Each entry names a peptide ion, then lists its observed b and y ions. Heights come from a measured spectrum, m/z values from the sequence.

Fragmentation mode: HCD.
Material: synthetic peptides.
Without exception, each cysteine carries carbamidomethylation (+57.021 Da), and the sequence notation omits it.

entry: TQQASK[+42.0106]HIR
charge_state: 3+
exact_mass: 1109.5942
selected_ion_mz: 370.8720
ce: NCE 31
msms:
  175.119: 52  # y1+
  213.135: 19  # y3++
  230.114: 20  # b2+
  288.203: 55  # y2+
  298.187: 20  # y4++
  341.703: 40  # y5++
  377.222: 23  # y6++
  425.262: 100  # y3+
  595.367: 26  # y4+
  682.399: 57  # y5+
  753.437: 32  # y6+
  881.495: 1  # y7+

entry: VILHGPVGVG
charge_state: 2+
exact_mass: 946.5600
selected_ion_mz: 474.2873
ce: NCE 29
msms:
  175.108: 14  # y2+
  213.160: 7  # b2+
  232.129: 7  # y3+
  358.726: 1  # b7++
  387.237: 11  # b8++
  428.250: 1  # y5+
  436.771: 3  # b9++
  463.303: 9  # b4+
  485.272: 3  # y6+
  520.324: 11  # b5+
  617.377: 2  # b6+
  622.331: 2  # y7+
  716.445: 20  # b7+
  735.415: 11  # y8+
  773.467: 100  # b8+
  848.499: 2  # y9+
  872.535: 2  # b9+

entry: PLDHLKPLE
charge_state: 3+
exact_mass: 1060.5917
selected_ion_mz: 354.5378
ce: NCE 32
msms:
  148.060: 100  # y1+
  211.144: 40  # b2+
  232.119: 10  # b4++
  261.145: 16  # y2+
  326.171: 31  # b3+
  352.708: 20  # b6++
  358.197: 45  # y3+
  368.721: 21  # y6++
  401.235: 5  # b7++
  426.235: 11  # y7++
  463.230: 53  # b4+
  482.777: 6  # y8++
  486.292: 23  # y4+
  576.314: 37  # b5+
  599.376: 8  # y5+
  704.409: 28  # b6+

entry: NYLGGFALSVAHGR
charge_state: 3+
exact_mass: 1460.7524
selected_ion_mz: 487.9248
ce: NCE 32
msms:
  175.119: 7  # y1+
  185.103: 2  # y3++
  220.622: 3  # y4++
  232.140: 16  # y2+
  270.156: 3  # y5++
  278.114: 30  # b2+
  313.672: 9  # y6++
  369.199: 24  # y3+
  370.214: 13  # y7++
  391.198: 19  # b3+
  405.733: 12  # y8++
  440.236: 49  # y4+
  479.267: 8  # y9++
  507.778: 7  # y10++
  536.288: 28  # y11++
  539.305: 32  # y5+
  592.830: 12  # y12++
  626.337: 100  # y6+
  674.362: 1  # y13++
  739.421: 51  # y7+
  810.458: 32  # y8+
  957.526: 3  # y9+
  1014.548: 3  # y10+
  1071.569: 6  # y11+

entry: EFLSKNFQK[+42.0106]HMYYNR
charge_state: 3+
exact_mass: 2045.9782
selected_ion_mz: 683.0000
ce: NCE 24
msms:
  277.118: 38  # b2+
  442.198: 13  # y6++
  527.250: 10  # y7++
  615.289: 23  # y4+
  651.336: 21  # b10++
  664.814: 7  # y9++
  716.856: 8  # b11++
  721.835: 47  # y10++
  746.329: 32  # y5+
  785.883: 31  # y11++
  829.399: 97  # y12++
  883.388: 22  # y6+
  885.941: 100  # y13++

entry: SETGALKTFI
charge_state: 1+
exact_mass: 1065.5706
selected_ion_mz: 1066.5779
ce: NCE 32
msms:
  217.082: 21  # b2+
  318.130: 15  # b3+
  375.151: 18  # b4+
  446.188: 100  # b5+
  508.313: 62  # y4+
  559.272: 50  # b6+
  621.397: 24  # y5+
  687.367: 14  # b7+
  788.415: 72  # b8+
  935.483: 22  # b9+

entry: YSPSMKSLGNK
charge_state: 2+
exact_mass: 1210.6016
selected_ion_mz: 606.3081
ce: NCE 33
msms:
  147.113: 5  # y1+
  251.103: 13  # b2+
  261.156: 2  # y2+
  318.177: 4  # y3+
  431.261: 3  # y4+
  432.734: 7  # y8++
  481.260: 100  # y9++
  518.293: 10  # y5+
  524.776: 22  # y10++
  646.388: 8  # y6+
  777.429: 9  # y7+
  864.461: 14  # y8+
  961.514: 27  # y9+
  1048.546: 3  # y10+

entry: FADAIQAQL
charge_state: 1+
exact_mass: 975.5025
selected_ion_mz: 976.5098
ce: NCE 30
msms:
  219.113: 3  # b2+
  260.160: 9  # y2+
  331.198: 5  # y3+
  334.140: 91  # b3+
  405.177: 100  # b4+
  459.256: 6  # y4+
  518.261: 21  # b5+
  572.340: 2  # y5+
  646.320: 7  # b6+
  717.357: 11  # b7+
  845.415: 2  # b8+

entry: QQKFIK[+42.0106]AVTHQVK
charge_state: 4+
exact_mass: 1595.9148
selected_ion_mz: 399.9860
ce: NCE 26
msms:
  147.113: 25  # y1+
  246.181: 9  # y2+
  256.153: 14  # y4++
  306.677: 37  # y5++
  318.191: 23  # y8+++
  355.885: 11  # y9+++
  356.211: 30  # y6++
  374.240: 21  # y3+
  391.730: 74  # y7++
  404.908: 5  # y10+++
  408.242: 10  # b6++
  408.568: 9  # b10+++
  447.606: 16  # y11+++
  476.782: 100  # y8++
  484.277: 25  # b12+++
  493.295: 2  # b8++
  511.299: 41  # y4+
  532.288: 2  # b4+
  533.324: 17  # y9++
  606.859: 15  # y10++
  612.346: 90  # y5+
  645.372: 39  # b5+
  670.906: 2  # y11++
  711.415: 34  # y6+
  782.452: 33  # y7+
  952.557: 6  # y8+

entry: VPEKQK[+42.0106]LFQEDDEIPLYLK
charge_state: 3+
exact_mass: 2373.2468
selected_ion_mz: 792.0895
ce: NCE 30
msms:
  147.113: 11  # y1+
  197.128: 7  # b2+
  260.197: 12  # y2+
  317.202: 3  # y5++
  326.171: 4  # b3+
  376.719: 5  # b6++
  423.260: 17  # y3+
  433.261: 9  # b7++
  454.266: 2  # b4+
  506.795: 6  # b8++
  536.344: 3  # y4+
  570.824: 6  # b9++
  582.325: 3  # b5+
  633.397: 100  # y5+
  635.346: 4  # b10++
  681.843: 3  # y11++
  692.859: 4  # b11++
  746.481: 16  # y6+
  750.372: 7  # b12++
  752.430: 11  # b6+
  755.377: 2  # y12++
  814.894: 8  # b13++
  865.514: 20  # b7+
  871.436: 3  # b14++
  875.524: 11  # y7+
  990.551: 16  # y8+
  1012.583: 12  # b8+
  1025.049: 3  # y16++
  1089.570: 3  # y17++
  1105.578: 29  # y9+
  1138.096: 9  # y18++
  1140.641: 3  # b9+
  1234.620: 25  # y10+
  1362.679: 8  # y11+
  1509.747: 4  # y12+

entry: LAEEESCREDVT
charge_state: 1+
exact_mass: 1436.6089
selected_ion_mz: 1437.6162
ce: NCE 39
msms:
  185.128: 39  # b2+
  314.171: 30  # b3+
  443.214: 17  # b4+
  619.305: 9  # y5+
  659.288: 4  # b6+
  779.335: 8  # y6+
  866.367: 21  # y7+
  975.420: 15  # b8+
  995.410: 10  # y8+
  1104.463: 7  # b9+
  1124.452: 12  # y9+
  1219.490: 100  # b10+
  1318.558: 8  # b11+

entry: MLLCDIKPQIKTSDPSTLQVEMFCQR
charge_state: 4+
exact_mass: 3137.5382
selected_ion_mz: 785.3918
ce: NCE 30
msms:
  175.119: 13  # y1+
  245.132: 40  # b2+
  303.178: 10  # y2+
  305.642: 5  # y4++
  358.216: 10  # b3+
  371.162: 4  # y5++
  463.208: 30  # y3+
  485.218: 2  # y7++
  518.247: 4  # b4+
  550.286: 1  # b9++
  610.277: 55  # y4+
  633.273: 14  # b5+
  643.666: 2  # b17+++
  724.046: 4  # b19+++
  741.317: 68  # y5+
  746.358: 15  # b6+
  748.355: 4  # y12++
  822.428: 17  # b14++
  870.360: 100  # y6+
  874.453: 8  # b7+
  914.471: 12  # b16++
  964.995: 27  # b17++
  965.478: 27  # y24+++
  969.428: 64  # y7+
  1021.537: 15  # b18++
  1085.566: 16  # b19++
  1097.487: 30  # y8+
  1212.648: 7  # b10+
  1643.849: 2  # b14+

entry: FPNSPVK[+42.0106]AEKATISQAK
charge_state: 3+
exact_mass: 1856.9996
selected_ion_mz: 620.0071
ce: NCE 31
msms:
  147.113: 19  # y1+
  218.150: 13  # y2+
  245.128: 12  # b2+
  359.171: 2  # b3+
  423.756: 3  # y8++
  433.241: 17  # y4+
  446.203: 7  # b4+
  523.796: 3  # y10++
  546.325: 7  # y5+
  608.848: 14  # y11++
  647.372: 18  # y6+
  658.383: 12  # y12++
  706.909: 100  # y13++
  718.409: 33  # y7+
  750.425: 68  # y14++
  807.446: 86  # y15++
  812.430: 3  # b7+
  846.504: 12  # y8+
  855.973: 22  # y16++
  975.547: 9  # y9+
  1046.584: 20  # y10+
  1216.690: 4  # y11+

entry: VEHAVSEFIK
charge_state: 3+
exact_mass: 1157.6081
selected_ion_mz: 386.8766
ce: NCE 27
msms:
  147.113: 55  # y1+
  183.592: 2  # b3++
  204.136: 4  # y3++
  219.111: 3  # b4++
  229.118: 4  # b2+
  260.197: 35  # y2+
  268.645: 2  # b5++
  312.161: 7  # b6++
  366.177: 49  # b3+
  376.682: 1  # b7++
  407.265: 53  # y3+
  437.214: 65  # b4+
  465.756: 27  # y8++
  530.277: 39  # y9++
  623.340: 100  # y5+
  722.408: 22  # y6+
  752.357: 9  # b7+
  793.445: 48  # y7+
  899.426: 3  # b8+